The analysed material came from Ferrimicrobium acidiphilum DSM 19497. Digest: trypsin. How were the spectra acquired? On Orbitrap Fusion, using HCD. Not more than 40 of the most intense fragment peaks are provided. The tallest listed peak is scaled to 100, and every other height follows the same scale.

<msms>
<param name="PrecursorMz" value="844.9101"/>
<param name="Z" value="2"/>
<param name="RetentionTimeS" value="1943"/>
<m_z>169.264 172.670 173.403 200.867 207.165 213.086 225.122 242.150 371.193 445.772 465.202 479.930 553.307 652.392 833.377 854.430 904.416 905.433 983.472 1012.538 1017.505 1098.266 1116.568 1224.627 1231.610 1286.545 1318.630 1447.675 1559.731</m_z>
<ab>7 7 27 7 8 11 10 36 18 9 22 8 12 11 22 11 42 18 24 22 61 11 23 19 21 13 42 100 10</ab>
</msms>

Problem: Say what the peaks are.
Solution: 465.202 -> y4, 833.377 -> y7, 904.416 -> y8, 1017.505 -> y9, 1116.568 -> y10, 1231.610 -> y11, 1318.630 -> y12, 1447.675 -> y13, 242.150 -> b2, 371.193 -> b3, 1012.538 -> b9, 1224.627 -> b11, 225.122 -> b2-NH3, 213.086 -> int PD

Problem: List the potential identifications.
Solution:
1) IQESDVIARPDPDSF | 99%

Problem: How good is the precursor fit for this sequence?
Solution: m/z (calc) = 844.9099; error = +0.2 ppm.